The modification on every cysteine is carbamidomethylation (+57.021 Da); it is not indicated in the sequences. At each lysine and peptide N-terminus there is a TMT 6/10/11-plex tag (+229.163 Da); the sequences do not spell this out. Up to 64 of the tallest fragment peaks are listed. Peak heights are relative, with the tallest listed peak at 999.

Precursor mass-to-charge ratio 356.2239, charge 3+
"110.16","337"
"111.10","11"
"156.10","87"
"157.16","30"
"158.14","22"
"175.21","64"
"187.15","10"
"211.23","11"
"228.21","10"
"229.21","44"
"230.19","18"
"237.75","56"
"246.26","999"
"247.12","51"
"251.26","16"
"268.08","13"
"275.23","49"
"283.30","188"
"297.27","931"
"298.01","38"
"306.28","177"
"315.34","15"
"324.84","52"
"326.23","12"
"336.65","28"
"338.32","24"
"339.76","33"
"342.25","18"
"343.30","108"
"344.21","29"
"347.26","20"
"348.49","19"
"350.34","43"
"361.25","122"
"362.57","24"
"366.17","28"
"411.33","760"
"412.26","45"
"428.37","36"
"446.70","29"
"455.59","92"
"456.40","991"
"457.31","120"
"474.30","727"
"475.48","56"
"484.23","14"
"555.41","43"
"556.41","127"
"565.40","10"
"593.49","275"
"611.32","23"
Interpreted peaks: y1 at 175.21, y2 at 246.26, y3 at 361.25, y4 at 474.30, y4^2+ at 237.75, y5 at 611.32, y5^2+ at 306.28, b1 at 343.30, b2 at 456.40, b3 at 593.49, b3^2+ at 297.27, b5^2+ at 411.33, a2 at 428.37, Imm-H at 110.16, b2 M+1 at 457.31, y4 M+1 at 475.48
Suggested sequence: LIHLDAR - very high, 99%
PTMs: only the fixed ones; Chemical formula: C45[13C]4H84N13[15N]O12; Calculated monoisotopic mass: 1065.6498 Da; Precursor mass error: +0.1 ppm; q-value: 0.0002; Taxon: Paratrimastix pyriformis; Measured neutral mass: 1065.650 Da; Residues the ladder does not order: none

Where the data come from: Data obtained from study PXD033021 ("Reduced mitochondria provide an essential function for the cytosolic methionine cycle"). Source organism: Paratrimastix pyriformis. Digestion enzyme: trypsin. Setup: Orbitrap Fusion, CID. The fragment scans are low resolution (about ±0.5 m/z).